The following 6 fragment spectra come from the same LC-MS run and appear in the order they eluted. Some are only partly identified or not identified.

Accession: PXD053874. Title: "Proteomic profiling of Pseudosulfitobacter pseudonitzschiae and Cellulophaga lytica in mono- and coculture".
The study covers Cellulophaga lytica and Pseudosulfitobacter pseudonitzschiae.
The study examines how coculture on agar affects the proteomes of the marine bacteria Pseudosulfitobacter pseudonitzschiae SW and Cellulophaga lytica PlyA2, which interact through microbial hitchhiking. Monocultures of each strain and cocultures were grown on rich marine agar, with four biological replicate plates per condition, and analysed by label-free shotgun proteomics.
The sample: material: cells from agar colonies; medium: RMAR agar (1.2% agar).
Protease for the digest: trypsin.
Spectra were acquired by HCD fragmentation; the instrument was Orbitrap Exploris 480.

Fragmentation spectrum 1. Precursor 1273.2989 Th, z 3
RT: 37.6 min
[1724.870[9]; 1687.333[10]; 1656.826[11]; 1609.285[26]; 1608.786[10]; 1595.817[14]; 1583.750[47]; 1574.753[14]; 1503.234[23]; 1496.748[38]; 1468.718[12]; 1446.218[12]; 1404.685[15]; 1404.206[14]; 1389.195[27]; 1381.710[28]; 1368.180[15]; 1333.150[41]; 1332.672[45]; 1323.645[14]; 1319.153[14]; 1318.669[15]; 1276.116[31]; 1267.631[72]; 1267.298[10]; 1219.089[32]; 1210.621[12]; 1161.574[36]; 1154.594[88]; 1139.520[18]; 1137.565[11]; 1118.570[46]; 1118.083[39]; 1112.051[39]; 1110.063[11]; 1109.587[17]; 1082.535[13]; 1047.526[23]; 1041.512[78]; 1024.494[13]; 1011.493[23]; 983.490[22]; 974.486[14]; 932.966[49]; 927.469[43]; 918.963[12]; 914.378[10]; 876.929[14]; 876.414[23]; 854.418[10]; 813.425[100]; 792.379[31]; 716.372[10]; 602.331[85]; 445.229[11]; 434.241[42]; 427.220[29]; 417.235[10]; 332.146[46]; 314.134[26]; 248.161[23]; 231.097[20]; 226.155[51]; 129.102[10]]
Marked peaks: none made
Best match: unknown

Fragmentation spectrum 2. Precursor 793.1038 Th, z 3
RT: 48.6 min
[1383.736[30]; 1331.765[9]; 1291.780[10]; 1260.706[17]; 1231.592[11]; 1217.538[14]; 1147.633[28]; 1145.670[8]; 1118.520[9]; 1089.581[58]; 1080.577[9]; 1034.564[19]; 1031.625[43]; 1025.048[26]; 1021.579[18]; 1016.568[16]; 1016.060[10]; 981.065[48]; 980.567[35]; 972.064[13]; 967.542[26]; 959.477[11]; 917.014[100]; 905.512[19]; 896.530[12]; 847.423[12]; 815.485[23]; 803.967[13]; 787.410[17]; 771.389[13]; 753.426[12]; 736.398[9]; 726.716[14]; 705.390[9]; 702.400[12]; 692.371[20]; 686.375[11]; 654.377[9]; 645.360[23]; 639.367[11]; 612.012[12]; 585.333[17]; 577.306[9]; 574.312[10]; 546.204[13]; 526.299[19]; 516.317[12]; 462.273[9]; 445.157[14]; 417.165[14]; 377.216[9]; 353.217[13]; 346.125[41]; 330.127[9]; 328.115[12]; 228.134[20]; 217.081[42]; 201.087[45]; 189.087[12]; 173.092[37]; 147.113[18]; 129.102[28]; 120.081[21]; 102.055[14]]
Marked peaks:
  147.113 y1 +K
  702.400 y6
  815.485 y7 +L
  1383.736 y12
  692.371 y12 2+
  228.134 b2 +IN
  526.299 b5 +LGQ
  753.426 b7 +IN
  129.102 y1-H2O
  736.398 b7-NH3
  102.055 imm. E
Best match: INLGQINLQPDENLLDEVIVK [highly likely, 90%]
Molecular formula: C105H177N27O35
Precursor mass error: -0.2 ppm
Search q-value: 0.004
Probable second peptide in the scan: AEEDTPEFKAIIESIKDMALK [z=3] - b2 201.087, b3 330.127, b4 445.157, y4 462.273, b5 546.204, y5 577.306, y8 905.512, y10 1147.633, b11 1231.592, y12 1331.765

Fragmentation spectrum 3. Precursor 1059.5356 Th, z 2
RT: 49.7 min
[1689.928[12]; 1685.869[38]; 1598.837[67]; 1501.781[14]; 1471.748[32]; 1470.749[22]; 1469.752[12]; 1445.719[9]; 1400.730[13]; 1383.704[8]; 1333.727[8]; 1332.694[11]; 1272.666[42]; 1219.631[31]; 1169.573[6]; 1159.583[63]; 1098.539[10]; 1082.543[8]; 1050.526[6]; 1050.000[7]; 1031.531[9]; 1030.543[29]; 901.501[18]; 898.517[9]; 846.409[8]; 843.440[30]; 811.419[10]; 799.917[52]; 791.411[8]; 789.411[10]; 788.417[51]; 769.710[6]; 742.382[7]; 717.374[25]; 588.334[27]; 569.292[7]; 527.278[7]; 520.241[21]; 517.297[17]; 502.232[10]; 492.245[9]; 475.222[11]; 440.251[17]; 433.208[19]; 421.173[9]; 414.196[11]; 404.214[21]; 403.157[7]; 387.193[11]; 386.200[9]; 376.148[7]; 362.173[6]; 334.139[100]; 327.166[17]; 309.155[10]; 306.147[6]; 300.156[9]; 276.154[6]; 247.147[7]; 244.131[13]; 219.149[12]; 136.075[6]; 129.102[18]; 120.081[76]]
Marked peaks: none made
Best match: none found

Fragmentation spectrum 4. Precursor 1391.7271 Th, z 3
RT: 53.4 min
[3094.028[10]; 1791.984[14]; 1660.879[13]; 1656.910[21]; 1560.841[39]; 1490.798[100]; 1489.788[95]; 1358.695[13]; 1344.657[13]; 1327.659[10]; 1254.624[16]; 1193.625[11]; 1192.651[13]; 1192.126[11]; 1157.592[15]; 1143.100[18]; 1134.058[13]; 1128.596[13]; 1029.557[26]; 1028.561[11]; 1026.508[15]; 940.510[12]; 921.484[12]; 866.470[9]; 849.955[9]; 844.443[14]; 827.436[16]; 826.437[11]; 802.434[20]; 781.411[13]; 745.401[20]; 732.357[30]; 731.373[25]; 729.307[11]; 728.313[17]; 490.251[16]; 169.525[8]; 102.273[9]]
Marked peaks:
  490.251 y4
  802.434 y8
  1029.557 y10 +NL
  1489.788 y14
  745.401 y14 2+
  1560.841 y15 +A
  844.443 b8
  1028.561 b10 +LA
  1157.592 b11 +E
  1192.126 b23 2+
  826.437 b8-H2O
  940.510 b9-NH3
  1134.058 b22-NH3 2+
  1490.798 y14 isotope
Best match: TLTETNALLAELSGKLPDTDAEVMVAPTYVNLAAAVEDVK [about even, 60%]; else something unlisted [about even, 40%]

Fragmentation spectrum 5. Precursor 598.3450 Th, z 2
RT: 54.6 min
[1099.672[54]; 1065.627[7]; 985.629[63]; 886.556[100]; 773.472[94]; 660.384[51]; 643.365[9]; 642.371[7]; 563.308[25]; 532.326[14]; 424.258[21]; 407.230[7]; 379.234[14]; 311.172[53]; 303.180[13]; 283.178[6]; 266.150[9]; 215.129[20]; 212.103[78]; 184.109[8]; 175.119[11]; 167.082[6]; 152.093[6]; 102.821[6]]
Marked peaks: none made
Best match: not identified

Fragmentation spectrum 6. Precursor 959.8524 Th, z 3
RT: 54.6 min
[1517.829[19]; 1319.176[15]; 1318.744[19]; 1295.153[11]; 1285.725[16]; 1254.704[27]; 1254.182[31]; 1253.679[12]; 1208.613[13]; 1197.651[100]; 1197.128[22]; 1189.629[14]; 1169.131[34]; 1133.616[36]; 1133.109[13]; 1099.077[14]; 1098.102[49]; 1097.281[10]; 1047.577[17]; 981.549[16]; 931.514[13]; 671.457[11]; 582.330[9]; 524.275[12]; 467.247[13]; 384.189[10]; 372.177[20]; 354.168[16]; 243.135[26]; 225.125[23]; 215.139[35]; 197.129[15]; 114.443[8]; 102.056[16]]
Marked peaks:
  1285.725 y11
  981.549 y17 2+
  1133.109 y20 2+ +ATM
  1197.128 y22 2+ +GA
  1253.679 y23 2+ +L
  243.135 b2 +EL
  372.177 b3 +E
  225.125 b2-H2O
  354.168 b3-H2O
  467.247 b4-H2O
  524.275 b5-H2O
  102.056 a1
  215.139 a2
  1254.182 y23 2+ isotope
Best match: ELELGAATMTSLVYLFDKYGIVTSKK [about even, 60%]; else something unlisted [about even, 40%]